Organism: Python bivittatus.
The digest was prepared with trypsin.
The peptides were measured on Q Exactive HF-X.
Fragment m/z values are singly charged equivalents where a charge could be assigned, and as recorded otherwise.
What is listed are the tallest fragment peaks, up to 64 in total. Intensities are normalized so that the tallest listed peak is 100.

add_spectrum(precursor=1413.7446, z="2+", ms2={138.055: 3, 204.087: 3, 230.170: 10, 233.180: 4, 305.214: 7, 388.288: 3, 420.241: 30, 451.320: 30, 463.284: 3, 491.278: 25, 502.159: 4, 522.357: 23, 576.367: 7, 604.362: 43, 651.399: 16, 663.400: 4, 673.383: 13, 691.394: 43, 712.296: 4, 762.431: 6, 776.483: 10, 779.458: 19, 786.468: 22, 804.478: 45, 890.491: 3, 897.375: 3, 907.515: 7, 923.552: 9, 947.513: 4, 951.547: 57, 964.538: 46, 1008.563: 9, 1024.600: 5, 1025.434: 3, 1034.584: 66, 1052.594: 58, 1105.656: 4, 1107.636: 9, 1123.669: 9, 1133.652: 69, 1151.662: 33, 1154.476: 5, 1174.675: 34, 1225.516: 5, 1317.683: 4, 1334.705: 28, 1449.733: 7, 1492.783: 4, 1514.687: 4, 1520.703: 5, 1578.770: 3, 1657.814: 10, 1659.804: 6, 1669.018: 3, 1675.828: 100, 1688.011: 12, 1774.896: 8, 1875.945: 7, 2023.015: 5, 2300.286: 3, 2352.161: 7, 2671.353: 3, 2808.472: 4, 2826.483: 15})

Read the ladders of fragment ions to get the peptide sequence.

The precursor, m/z 1413.7446 with charge state 2+, has neutral mass 2825.475 Da.

From the C-terminus, the y series, with water plus one proton (19.018) as its origin:
y1 451.320: +432.302 = K(+304.21)
y2 522.357: +71.037 = A
y3 651.399: +129.042 = E
y4 779.458: +128.059 = Q
y5 907.515: +128.057 = Q
y6 964.538: +57.023 = G
y8 1174.675: +210.137 = a gap consistent with L/I + P
y9 1334.705: +160.030 = C(+57.02)
y10 1449.733: +115.028 = D
y11 1578.770: +129.037 = E
y12 1675.828: +97.058 = P
y13 1774.896: +99.068 = V
y14 1875.945: +101.049 = T
y15 2023.015: +147.070 = F
Remainder from the last y ion to MH+: 803.47 = an unread stretch

b series, N-terminal end first, starting from the mass of a proton (1.007):
b1 420.241: +419.234 = D with the terminal +304.21
b2 491.278: +71.037 = A
b3 604.362: +113.084 = L/I
b4 691.394: +87.032 = S
b5 804.478: +113.084 = L/I
b6 951.547: +147.069 = F
b7 1052.594: +101.047 = T
b8 1151.662: +99.068 = V
b(n) 1492.783: +341.121 = an unread stretch

These steps get as far as [TMTpro]-DALSLFTVPEDC[Carbamidomethyl]<210.137>GQQEAK[TMTpro], leaving the gaps open. L = Leu or Ile.

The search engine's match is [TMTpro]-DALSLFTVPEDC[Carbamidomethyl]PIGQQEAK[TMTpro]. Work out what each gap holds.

The gap of 210.137 is PI, calculated 210.137.
Peptide mass: 2825.477 Da (calculated).

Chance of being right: 99%
Peak annotations: 1675.828 [y12] | 1133.652 [b8-H2O] | 1034.584 [b7-H2O] | 1052.594 [b7] | 951.547 [b6] | 964.538 [y6] | 804.478 [b5] | 691.394 [b4] | 604.362 [b3] | 1174.675 [y8] | 1151.662 [b8] | 420.241 [b1] | 451.320 [y1] | 1334.705 [y9] | 491.278 [b2] | 522.357 [y2] | 786.468 [b5-H2O] | 779.458 [y4] | 651.399 [y3] | 2826.483 [precursor] | 673.383 [b4-H2O] | 776.483 [a5] | 1657.814 [y12-H2O] | 1123.669 [a8] | 923.552 [a6] | 1774.896 [y13] | 576.367 [a3] | 907.515 [y5] | 305.214 [tag ion] | 1875.945 [y14] | 1449.733 [y10] | 762.431 [y4-NH3] | 1024.600 [a7] | 2023.015 [y15] | 712.296 [PEDC[Carbamidomethyl]PI internal] | 502.159 [PEDC[Carbamidomethyl] internal] | 1492.783 [b11] | 663.400 [a4] | 947.513 [y6-NH3] | 1317.683 [y9-NH3] | 1578.770 [y11] | 890.491 [y5-NH3] | 463.284 [a2]